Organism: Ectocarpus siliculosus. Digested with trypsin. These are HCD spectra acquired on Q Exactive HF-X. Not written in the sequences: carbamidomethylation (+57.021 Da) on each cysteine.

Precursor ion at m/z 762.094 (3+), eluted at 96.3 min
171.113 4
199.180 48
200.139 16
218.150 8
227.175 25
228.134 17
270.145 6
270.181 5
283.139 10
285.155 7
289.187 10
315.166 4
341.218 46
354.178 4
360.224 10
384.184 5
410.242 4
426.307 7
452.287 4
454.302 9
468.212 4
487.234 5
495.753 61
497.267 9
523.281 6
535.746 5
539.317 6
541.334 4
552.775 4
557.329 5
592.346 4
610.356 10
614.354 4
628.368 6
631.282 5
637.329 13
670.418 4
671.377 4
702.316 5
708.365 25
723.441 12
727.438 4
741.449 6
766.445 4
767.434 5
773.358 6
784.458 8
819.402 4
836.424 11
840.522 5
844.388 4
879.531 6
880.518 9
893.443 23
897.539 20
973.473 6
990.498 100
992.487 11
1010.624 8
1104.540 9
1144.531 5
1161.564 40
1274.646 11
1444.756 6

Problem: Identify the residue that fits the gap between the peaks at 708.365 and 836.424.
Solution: A gap of 128.059 fits glutamine (Q), residue mass 128.059.

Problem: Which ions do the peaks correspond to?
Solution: y10 (990.498), y10(2+) (495.753), a2 (199.180), b3 (341.218), y12 (1161.564), b2 (227.175), y7 (708.365), y9 (893.443), b9 (897.539), int IN (228.134), y2-18 (200.139), y6 (637.329), b7-18 (723.441), y13 (1274.646), y8 (836.424), b6-18 (610.356), y3 (289.187), int PGQ (283.139), y4 (360.224), y11 (1104.540), b4 (454.302), b9-17 (880.518), b10 (1010.624), y2 (218.150), a4 (426.307), int IGN (285.155), y5 (523.281), b6 (628.368), y15 (1444.756), b9-18 (879.531), b7 (741.449), y10-17 (973.473), y12-17 (1144.531), int PGQANY (631.282), int IVG (270.181), b8 (840.522), y11(2+) (552.775), int GL (171.113), int PGQA (354.178), y8-17 (819.402), int NIS (315.166), b5 (541.334)

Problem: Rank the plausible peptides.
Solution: IINISSIVGLIGNPGQANYAAAK [firm]

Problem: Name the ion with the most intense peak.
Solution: m/z 990.498 = y10; the last 10 residues (PGQANYAAAK), charge 1+.

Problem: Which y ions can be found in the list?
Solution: y2, y3, y4, y5, y6, y7, y8, y9, y10, y11, y12, y13 and y15.

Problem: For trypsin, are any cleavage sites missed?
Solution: No missed sites.